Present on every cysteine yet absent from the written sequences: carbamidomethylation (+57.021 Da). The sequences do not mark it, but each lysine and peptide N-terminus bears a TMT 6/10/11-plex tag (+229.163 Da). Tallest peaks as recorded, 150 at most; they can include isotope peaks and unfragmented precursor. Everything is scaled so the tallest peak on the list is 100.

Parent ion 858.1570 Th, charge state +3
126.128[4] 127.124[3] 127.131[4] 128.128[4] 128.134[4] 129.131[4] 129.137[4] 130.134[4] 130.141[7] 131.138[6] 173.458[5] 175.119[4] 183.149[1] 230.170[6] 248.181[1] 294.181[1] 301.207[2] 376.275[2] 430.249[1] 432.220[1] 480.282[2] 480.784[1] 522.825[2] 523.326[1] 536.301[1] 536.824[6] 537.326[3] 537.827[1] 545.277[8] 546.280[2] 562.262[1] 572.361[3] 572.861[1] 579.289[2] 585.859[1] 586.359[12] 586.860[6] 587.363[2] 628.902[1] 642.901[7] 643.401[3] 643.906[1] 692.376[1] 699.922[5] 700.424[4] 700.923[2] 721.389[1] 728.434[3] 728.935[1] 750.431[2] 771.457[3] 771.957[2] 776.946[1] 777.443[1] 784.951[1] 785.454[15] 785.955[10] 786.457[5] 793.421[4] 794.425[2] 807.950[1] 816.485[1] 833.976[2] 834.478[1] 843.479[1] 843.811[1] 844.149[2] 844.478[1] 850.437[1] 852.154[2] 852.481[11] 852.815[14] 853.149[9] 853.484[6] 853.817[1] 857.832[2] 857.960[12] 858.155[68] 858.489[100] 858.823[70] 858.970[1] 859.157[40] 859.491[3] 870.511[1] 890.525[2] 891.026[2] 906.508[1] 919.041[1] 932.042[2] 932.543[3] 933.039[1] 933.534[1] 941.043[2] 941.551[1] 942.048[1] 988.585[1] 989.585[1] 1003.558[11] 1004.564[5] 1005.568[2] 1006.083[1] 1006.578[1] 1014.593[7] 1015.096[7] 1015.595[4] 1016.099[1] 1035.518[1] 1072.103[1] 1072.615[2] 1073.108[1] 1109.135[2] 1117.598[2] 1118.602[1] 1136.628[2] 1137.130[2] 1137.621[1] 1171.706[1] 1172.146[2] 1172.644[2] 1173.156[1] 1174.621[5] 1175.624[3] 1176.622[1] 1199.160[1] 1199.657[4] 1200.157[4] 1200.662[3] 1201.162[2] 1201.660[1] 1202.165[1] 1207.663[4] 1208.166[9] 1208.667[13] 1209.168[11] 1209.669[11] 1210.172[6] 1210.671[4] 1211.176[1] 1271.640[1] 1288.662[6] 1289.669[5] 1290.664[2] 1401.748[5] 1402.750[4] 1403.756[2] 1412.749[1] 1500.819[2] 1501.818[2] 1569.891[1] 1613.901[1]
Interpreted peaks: {"175.12": "y1 +R", "432.22": "y3 +QE", "579.29": "y4 +F", "692.38": "y5 +I", "793.42": "y6 +T", "906.51": "y7 +I", "1003.56": "y8 +P", "1117.60": "y9 +N", "1174.62": "y10 +G", "1288.66": "y11 +N", "1401.75": "y12 +I", "1500.82": "y13 +V", "1613.90": "y14 +L", "1014.59": "y16²⁺ +GK", "1072.10": "y17²⁺ +N(deam)", "1136.63": "y18²⁺ +E", "301.21": "b1 +A", "430.25": "b2 +E", "545.28": "b3 +N(deam)", "480.28": "b5²⁺ +GK", "536.82": "b6²⁺ +L", "1171.71": "b7 +V", "586.36": "b7²⁺", "642.90": "b8²⁺ +I", "699.92": "b9²⁺ +N", "728.43": "b10²⁺ +G", "1569.89": "b11 +N", "785.45": "b11²⁺", "833.98": "b12²⁺ +P", "890.53": "b13²⁺ +I", "941.04": "b14²⁺ +T", "562.26": "y4-NH3", "1271.64": "y11-NH3", "1006.08": "y16-NH3²⁺", "776.95": "b11-NH3²⁺", "932.04": "b14-H2O²⁺", "988.59": "b15-H2O²⁺", "852.15": "p-H2O³⁺", "852.48": "p-NH3³⁺", "858.16": "p³⁺", "643.40": "N(deam)GKL internal", "230.17": "whole tag", "126.13": "reporter ion", "127.12": "reporter ion", "127.13": "reporter ion", "128.13": "reporter ion", "128.13": "reporter ion", "129.13": "reporter ion", "129.14": "reporter ion", "130.13": "reporter ion", "130.14": "reporter ion", "131.14": "reporter ion", "480.78": "b5²⁺ isotope", "537.33": "b6²⁺ isotope", "537.83": "b6²⁺ 2nd isotope", "546.28": "b3 isotope", "586.86": "b7²⁺ isotope", "587.36": "b7²⁺ 2nd isotope", "700.42": "b9²⁺ isotope", "700.92": "b9²⁺ 2nd isotope", "728.94": "b10²⁺ isotope", "777.44": "b11-NH3²⁺ isotope", "785.96": "b11²⁺ isotope", "786.46": "b11²⁺ 2nd isotope", "794.43": "y6 isotope", "834.48": "b12²⁺ isotope", "852.82": "p-NH3³⁺ isotope", "853.15": "p-NH3³⁺ 2nd isotope", "853.48": "p-NH3³⁺ 3rd isotope", "858.49": "p³⁺ isotope", "858.82": "p³⁺ 2nd isotope", "859.16": "p³⁺ 3rd isotope", "891.03": "b13²⁺ isotope", "932.54": "b14-H2O²⁺ isotope", "933.04": "b14-H2O²⁺ 2nd isotope", "933.53": "b14-H2O²⁺ 3rd isotope", "941.55": "b14²⁺ isotope", "942.05": "b14²⁺ 2nd isotope", "1004.56": "y8 isotope", "1005.57": "y8 2nd isotope", "1006.58": "y16-NH3²⁺ isotope", "1015.10": "y16²⁺ isotope", "1015.60": "y16²⁺ 2nd isotope", "1016.10": "y16²⁺ 3rd isotope", "1118.60": "y9 isotope", "1137.13": "y18²⁺ isotope", "1175.62": "y10 isotope", "1176.62": "y10 2nd isotope", "1289.67": "y11 isotope", "1290.66": "y11 2nd isotope", "1402.75": "y12 isotope", "1403.76": "y12 2nd isotope", "1501.82": "y13 isotope"}
Matches:
- AEN(deam)GKLVINGNPITIFQER [firm]
Modified residues: deamidation on N3
Formula: C109[13C]8H192N28[15N]2O34
Calculated mass: 2571.4426 Da
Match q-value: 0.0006
Observed mass: 2571.449 Da
Order not shown by the fragments: G4-K5, Q17-E18

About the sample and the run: Taxon: Homo sapiens. Experimental condition: material: sperm from semen; clinical group: normal. Protease used: trypsin. Run on Orbitrap Fusion, fragmented with HCD.